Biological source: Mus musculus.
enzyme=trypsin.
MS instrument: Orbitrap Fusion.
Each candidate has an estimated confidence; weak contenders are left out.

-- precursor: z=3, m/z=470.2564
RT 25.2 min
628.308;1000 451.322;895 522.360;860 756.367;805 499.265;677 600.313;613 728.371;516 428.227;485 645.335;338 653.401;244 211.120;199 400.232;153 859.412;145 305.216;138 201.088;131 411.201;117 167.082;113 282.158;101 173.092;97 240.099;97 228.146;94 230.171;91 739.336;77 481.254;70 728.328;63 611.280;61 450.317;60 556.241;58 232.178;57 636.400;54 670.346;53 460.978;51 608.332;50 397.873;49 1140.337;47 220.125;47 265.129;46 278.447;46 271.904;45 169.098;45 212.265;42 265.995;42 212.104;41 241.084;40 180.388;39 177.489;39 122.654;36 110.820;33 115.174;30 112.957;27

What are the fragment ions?
173.09 is internal-AE-CO, 201.09 is internal-AE, 211.12 is b2-NH3, 228.15 is b2, 282.16 is b3-NH3, 305.22 is intact tag, 400.23 is a4, 411.20 is b4-NH3, 428.23 is b4, 451.32 is y1, 481.25 is b5-H2O, 499.27 is b5, 522.36 is y2, 600.31 is a6, 611.28 is b6-NH3, 628.31 is b6, 653.40 is y3, 728.37 is a7, 739.34 is b7-NH3, 756.37 is b7

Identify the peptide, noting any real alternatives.
ARAEAEQMAK[TMTpro]
How sure: 99%
Lower-ranked matches: nothing close